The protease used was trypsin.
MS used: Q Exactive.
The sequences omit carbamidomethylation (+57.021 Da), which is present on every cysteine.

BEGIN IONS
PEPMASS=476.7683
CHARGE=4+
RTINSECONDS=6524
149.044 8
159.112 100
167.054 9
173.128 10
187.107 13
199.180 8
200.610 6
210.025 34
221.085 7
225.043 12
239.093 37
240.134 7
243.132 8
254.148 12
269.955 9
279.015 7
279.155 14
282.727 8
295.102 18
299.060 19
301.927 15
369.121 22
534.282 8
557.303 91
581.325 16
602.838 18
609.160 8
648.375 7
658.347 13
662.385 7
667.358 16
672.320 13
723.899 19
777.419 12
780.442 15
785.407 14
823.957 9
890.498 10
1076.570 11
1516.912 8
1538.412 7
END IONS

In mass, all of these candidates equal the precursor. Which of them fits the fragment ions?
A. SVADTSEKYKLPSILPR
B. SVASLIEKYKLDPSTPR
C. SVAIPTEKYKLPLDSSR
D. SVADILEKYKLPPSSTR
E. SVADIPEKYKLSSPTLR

The peptide is SVASLIEKYKLDPSTPR (B). Totals of matched b and y ions: 2 for A, 10 for B, 2 for C, 2 for D and 2 for E.

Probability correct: 99%
Peak assignments:
159.11	a2+
187.11	b2+
240.13	b3-H2O+
243.13	internal IE
279.16	y5++
557.30	y5+
602.84	y10++
658.35	y11-H2O++
667.36	y11++
723.90	y12++
780.44	y13++
785.41	y7+
823.96	y14++
1076.57	y9+